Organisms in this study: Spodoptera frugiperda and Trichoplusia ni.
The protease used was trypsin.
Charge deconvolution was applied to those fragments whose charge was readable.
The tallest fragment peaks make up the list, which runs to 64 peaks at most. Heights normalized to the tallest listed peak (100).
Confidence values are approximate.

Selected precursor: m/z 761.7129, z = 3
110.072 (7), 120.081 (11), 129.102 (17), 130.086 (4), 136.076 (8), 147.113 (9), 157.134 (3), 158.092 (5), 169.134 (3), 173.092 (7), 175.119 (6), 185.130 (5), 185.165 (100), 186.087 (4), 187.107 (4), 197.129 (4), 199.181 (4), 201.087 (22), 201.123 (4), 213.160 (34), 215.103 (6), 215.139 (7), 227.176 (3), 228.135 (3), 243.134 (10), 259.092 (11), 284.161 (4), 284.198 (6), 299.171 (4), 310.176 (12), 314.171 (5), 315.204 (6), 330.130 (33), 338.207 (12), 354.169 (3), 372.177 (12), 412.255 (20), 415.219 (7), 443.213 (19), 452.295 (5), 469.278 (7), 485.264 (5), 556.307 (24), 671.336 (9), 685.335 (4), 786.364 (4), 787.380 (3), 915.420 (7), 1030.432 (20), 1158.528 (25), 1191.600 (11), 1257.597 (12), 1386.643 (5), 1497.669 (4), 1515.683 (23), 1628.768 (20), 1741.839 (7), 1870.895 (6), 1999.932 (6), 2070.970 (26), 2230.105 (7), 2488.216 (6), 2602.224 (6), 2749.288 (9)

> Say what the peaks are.
185.165 → a2
213.160 → b2
330.130 → AEE internal
2070.970 → y19
1158.528 → y11
556.307 → y6
1515.683 → y14
201.087 → AE internal
1628.768 → y15
1030.432 → y10
412.255 → y4
443.213 → IAEE internal
129.102 → y1-H2O
372.177 → EEI internal
1257.597 → y12
259.092 → EE internal
243.134 → EI internal
671.336 → y7
147.113 → y1
173.092 → AE-CO internal
469.278 → y5
1741.839 → y16
215.139 → EI-CO internal
284.198 → b3
1870.895 → y17
315.204 → y3
1999.932 → y18
185.130 → IA internal
485.264 → EEII internal
314.171 → IAE internal
1386.643 → y13
130.086 → y1-NH3
201.123 → y2-NH3
1497.669 → y14-H2O
199.181 → II-CO internal
786.364 → y8
227.176 → II internal
157.134 → IA-CO internal
354.169 → EEI-H2O internal

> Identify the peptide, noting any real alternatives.
VIAEEIIEEVKDEDDSGPPAK (0.99)

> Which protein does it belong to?
Splicing factor YJU2 (LOC118263534, A0A9R0CWE1, Spodoptera frugiperda), residues 209 to 229.

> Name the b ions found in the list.
b2 and b3.